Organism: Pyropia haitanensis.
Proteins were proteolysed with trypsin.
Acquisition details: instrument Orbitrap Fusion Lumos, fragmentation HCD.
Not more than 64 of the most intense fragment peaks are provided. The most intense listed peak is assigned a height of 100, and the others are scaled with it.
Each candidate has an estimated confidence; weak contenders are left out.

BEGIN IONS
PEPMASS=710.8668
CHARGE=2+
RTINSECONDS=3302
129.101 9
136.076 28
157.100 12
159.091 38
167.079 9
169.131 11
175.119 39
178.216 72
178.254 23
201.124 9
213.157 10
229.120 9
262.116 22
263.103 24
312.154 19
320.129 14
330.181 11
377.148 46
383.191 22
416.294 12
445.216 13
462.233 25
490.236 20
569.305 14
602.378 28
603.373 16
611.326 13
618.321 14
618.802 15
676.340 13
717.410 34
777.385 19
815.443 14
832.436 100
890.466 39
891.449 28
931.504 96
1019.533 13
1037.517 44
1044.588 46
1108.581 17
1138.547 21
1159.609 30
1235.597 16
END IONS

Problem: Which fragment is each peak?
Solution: 175.119: y1 +R; 416.294: y3 +LK; 602.378: y4 +W; 717.410: y5 +D; 832.436: y6 +D; 931.504: y7 +V; 1044.588: y8 +L; 1159.609: y9 +D; 262.116: b3 +GGF; 377.148: b4 +D; 490.236: b5 +L; 462.233: a5; 201.124: DL-CO internal; 229.120: DL internal; 263.103: FD internal; 159.091: immonium W

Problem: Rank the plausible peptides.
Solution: {"GGFDLVDDWLKR": "99%"}